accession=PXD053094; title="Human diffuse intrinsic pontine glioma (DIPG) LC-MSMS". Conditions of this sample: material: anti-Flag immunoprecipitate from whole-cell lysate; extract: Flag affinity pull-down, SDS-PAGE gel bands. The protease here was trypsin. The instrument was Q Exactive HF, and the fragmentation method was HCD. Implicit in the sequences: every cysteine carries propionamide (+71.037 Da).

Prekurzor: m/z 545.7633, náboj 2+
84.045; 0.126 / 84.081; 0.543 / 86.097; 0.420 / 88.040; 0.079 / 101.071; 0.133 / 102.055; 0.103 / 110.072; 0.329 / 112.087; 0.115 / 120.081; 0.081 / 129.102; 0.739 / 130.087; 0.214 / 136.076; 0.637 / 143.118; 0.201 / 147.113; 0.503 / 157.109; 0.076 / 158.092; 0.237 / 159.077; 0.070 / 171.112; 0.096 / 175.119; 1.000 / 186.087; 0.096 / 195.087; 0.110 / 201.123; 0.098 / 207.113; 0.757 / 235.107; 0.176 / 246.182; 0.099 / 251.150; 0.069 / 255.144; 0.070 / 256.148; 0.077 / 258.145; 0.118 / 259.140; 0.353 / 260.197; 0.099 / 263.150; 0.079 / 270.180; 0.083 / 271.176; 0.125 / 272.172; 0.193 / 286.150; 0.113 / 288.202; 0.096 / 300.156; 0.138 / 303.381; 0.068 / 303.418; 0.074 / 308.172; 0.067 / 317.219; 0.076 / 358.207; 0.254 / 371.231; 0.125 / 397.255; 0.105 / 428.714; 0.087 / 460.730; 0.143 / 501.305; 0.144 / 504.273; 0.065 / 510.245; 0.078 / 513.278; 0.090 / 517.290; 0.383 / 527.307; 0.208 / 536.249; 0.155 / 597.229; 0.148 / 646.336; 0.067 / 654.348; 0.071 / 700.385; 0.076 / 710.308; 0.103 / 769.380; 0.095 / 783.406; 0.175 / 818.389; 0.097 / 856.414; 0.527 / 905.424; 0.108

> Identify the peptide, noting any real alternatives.
* AYSDQEHIK (near certain)

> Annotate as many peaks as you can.
ion	m/z
imm E-H2O	84.05
imm K-NH3	84.08
imm L/I	86.10
imm D	88.04
imm Q	101.07
imm E	102.06
imm H	110.07
y1-H2O	129.10
y1-NH3	130.09
imm Y	136.08
y1	147.11
a2	207.11
b2	235.11
y4-NH3 2+	255.14
y2	260.20
y3	397.26
y7 2+	428.71
y8 2+	510.25
y5	654.35
y6	769.38
y7	856.41

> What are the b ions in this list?
b2.

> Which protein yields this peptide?
Chromodomain-helicase-DNA-binding protein 2 (CHD2, O14647), residues 1519 to 1527.

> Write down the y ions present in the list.
y1, y2, y3, y5, y6, y7 and y8.

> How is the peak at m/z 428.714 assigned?
Peak at m/z 428.714, assigned y7 2+: the last 7 residues (SDQEHIK), charge 2+.